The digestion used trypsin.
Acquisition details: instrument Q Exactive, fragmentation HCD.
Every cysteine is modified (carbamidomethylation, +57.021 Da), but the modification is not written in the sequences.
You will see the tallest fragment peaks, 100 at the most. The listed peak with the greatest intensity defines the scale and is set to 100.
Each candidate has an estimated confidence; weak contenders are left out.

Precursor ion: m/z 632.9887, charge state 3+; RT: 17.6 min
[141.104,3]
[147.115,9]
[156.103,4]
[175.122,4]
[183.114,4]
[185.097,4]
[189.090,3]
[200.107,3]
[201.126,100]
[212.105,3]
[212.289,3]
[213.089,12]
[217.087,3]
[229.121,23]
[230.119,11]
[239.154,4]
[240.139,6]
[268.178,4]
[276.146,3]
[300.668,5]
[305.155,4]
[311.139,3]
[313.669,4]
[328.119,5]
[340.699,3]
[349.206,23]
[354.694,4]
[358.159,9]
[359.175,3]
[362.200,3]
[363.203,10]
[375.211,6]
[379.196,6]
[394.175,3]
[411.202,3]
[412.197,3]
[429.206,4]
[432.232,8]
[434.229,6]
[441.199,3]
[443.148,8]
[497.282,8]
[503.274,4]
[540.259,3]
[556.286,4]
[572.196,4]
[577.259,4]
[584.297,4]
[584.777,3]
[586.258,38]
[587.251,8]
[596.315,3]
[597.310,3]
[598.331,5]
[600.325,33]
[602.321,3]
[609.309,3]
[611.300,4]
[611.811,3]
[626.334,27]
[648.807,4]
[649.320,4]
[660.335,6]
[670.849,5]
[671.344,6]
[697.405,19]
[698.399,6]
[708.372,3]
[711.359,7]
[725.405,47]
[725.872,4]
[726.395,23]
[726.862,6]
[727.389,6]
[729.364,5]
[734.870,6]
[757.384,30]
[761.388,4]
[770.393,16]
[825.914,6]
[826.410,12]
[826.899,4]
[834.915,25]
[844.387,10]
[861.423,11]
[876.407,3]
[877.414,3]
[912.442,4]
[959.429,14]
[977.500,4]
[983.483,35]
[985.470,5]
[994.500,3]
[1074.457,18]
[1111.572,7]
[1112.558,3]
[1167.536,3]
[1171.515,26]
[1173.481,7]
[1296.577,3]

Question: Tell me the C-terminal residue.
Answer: K = lysine.

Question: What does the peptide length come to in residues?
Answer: Number of residues: 17.

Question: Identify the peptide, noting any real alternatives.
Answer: DIEAQTQKPEPPESAEK
P(correct): 99%

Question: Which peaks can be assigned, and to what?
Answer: 147.115 (y1), 434.229 (y4), 660.335 (y6), 757.384 (y7), 379.196 (y7 2+), 983.483 (y9), 1111.572 (y10), 556.286 (y10 2+), 670.849 (y12 2+), 734.870 (y13 2+), 770.393 (y14 2+), 834.915 (y15 2+), 229.121 (b2), 358.159 (b3), 429.206 (b4), 611.300 (y11-H2O 2+), 611.811 (y11-NH3 2+), 725.872 (y13-H2O 2+), 761.388 (y14-H2O 2+), 825.914 (y15-H2O 2+), 826.410 (y15-NH3 2+), 994.500 (b9-NH3), 201.126 (a2)
Probably co-isolated: KRPDEVPDDDEPAGPMK (3+), giving 375.211 (y3), 432.232 (y4), 600.325 (y6), 626.334 (b5), 725.405 (b6), 729.364 (y7), 959.429 (y9), 1074.457 (y10), 1167.536 (b10), 1296.577 (b11)